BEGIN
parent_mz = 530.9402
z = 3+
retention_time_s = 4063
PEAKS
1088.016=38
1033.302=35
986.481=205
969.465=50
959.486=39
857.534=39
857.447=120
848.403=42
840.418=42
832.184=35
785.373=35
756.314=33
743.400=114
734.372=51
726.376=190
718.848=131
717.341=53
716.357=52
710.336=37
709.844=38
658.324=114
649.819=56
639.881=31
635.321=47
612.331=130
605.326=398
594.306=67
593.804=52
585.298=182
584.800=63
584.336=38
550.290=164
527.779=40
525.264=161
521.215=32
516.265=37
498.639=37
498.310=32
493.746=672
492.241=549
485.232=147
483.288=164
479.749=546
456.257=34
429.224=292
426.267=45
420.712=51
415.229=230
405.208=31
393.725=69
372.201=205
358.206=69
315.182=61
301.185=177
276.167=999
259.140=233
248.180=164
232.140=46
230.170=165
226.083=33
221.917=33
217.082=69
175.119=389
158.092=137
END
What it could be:
* (+229.16)-RGGENNEISETR [secure]
PTMs: a TMT 6/10/11-plex tag on the N-terminus | Molecular formula: C60[13C]4H108N21[15N]O25 | Mass error: +1.7 ppm | Intensity explained: 75% | Bond coverage: 8 of 11 | Observed mass: 1589.799 Da
Peak annotations:
y1: 175.119
y2: 276.167
y3: 405.208
y4: 492.241
y5: 605.326
y6: 734.372
y7: 848.403
b4^2: 315.182
b5: 743.400
b5^2: 372.201
b6: 857.447
b6^2: 429.224
b7: 986.481
b7^2: 493.746
b8^2: 550.290
b9^2: 593.804
b10^2: 658.324
y1-NH3: 158.092
y2-NH3: 259.140
y6-H2O: 716.357
y6-NH3: 717.341
b2-NH3: 426.267
b3-NH3: 483.288
b4-NH3: 612.331
b5-NH3: 726.376
b6-NH3: 840.418
b6-NH3^2: 420.712
b7-NH3: 969.465
b7-NH3^2: 485.232
b9-H2O^2: 584.800
b9-NH3^2: 585.298
b10-NH3^2: 649.819
p-NH3^3: 525.264
int. SE: 217.082
intact tag: 230.170
b9^2 13C: 594.306

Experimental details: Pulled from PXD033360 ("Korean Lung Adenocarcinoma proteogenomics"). Derived from Homo sapiens. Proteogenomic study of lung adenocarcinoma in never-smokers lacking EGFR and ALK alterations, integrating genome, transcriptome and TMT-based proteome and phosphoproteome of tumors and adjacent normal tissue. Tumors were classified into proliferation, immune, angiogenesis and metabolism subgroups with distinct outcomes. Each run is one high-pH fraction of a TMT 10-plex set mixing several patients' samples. Digest: trypsin. MS instrument: Q Exactive | fragmentation: HCD.